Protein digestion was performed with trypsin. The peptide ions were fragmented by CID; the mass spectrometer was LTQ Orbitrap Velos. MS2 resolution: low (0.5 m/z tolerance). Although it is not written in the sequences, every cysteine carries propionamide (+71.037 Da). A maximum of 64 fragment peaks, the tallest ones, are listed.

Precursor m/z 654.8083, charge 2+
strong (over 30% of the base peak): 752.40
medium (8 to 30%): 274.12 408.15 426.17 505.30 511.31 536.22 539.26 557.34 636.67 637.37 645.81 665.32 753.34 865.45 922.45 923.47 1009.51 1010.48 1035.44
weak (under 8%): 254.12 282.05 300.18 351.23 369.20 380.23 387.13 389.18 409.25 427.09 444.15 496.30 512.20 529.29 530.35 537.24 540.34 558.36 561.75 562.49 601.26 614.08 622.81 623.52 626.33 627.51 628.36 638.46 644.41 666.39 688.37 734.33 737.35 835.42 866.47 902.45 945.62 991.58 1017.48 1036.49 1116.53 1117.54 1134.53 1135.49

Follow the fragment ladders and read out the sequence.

The neutral mass is 1307.602 Da for the 2+ precursor at m/z 654.8083.

The y series is read from the C-terminus and starts from water plus a proton (19.018):
y2 274.12: +255.10 = possibly R + V (order not shown)
y3 389.18: +115.06 = D
y4 536.22: +147.04 = perhaps F, or M(+15.99)
y5 665.32: +129.10 = E
y6 752.40: +87.08 = S
y7 865.45: +113.05 = L/I
y8 922.45: +57.00 = G
y9 1009.51: +87.06 = S
Difference between MH+ and the last y ion: 299.10 = possibly L/I + W (order not shown)

Series: b; read from: N-terminus; start: a proton (1.007):
b 300.18: +299.17 = possibly L/I + W (order not shown)
b 387.13: +86.95 = S
b 444.15: +57.02 = G
b 557.34: +113.19 = L/I
b 644.41: +87.07 = S
b 1035.44: +391.03 = a gap, left open
b 1134.53: +99.09 = V
Delta (MH+ - H2O - last b): 156.07 = R

Putting the steps together: <gap 299.17>SGLSE<gap 147.04>DVR. This is not a full sequence. Leu and Ile weigh the same, so both are written L.

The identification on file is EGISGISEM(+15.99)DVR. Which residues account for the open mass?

EGI weighs 299.148, for the gap of 299.17.
M(+15.99) weighs 147.035, for the gap of 147.04.
Calculated mass 1307.603 Da; observed 1307.602 Da.

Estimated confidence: 0.99
Marked peaks: {"274.12": "y2", "300.18": "b3", "369.20": "b4-H2O", "387.13": "b4", "389.18": "y3", "426.17": "b5-H2O", "427.09": "b5-H2O 13C", "444.15": "b5", "505.30": "y9^2", "529.29": "a6", "536.22": "y4", "537.24": "y4 13C", "539.26": "b6-H2O", "557.34": "b6", "558.36": "b6 13C", "561.75": "y10^2", "626.33": "b7-H2O", "627.51": "b7-H2O 13C", "644.41": "b7", "645.81": "precursor-H2O^2", "665.32": "y5", "666.39": "y5 13C", "734.33": "y6-H2O", "752.40": "y6", "753.34": "y6 13C", "865.45": "y7", "866.47": "y7 13C", "902.45": "b9-H2O", "922.45": "y8", "923.47": "y8 13C", "1009.51": "y9", "1010.48": "y9 13C", "1017.48": "b10-H2O", "1035.44": "b10", "1036.49": "b10 13C", "1116.53": "b11-H2O", "1134.53": "b11", "1135.49": "b11 13C"}